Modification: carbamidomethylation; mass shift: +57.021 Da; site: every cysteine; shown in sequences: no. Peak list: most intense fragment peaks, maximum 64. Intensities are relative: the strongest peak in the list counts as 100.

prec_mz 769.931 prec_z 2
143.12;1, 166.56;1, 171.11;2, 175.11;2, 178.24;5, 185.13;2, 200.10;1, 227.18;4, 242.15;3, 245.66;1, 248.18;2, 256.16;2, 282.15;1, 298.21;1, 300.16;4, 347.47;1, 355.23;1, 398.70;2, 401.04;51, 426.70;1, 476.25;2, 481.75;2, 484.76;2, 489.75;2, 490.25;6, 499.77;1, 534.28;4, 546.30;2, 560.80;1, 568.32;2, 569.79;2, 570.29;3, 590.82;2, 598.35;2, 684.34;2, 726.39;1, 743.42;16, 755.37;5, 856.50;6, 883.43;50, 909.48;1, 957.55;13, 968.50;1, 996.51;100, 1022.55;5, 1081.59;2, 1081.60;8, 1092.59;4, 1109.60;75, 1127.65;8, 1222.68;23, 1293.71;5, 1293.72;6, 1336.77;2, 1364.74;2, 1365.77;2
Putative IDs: {"SPREDVAQLLLAAVG": "near certain, 99%"}
Modified residues: none; Theoretical neutral mass: 1537.8464 Da; Taxon: Trichoplusia ni; Measured neutral mass: 1537.847 Da; Residues the ladder does not order: S1-V6, V14-G15
Fragment ions: b9 996.51 | b10 1109.60 | b8 883.43 | b11 1222.68 | a10 1081.60 | b12 1293.72 | b9-NH3 2+ 490.25 | b7 755.37 | internal LL 227.18 | internal QL 242.15 | y2 175.11 | y13-H2O 1336.77 | internal LAA 256.16 | b13 1364.74 | b6 684.34 | internal LA 185.13 | b9-H2O 2+ 489.75 | b10-H2O 2+ 546.30 | internal VA 171.11 | internal VA-CO 143.12 | internal QLL 355.23 | internal LLA 298.21 | internal AQ 200.10

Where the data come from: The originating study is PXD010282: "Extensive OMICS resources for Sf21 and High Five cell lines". Species listed for the study: Spodoptera frugiperda and Trichoplusia ni. Peptides were produced with trypsin as the protease. Fragments with a clear isotope pattern were recalculated as singly charged ions.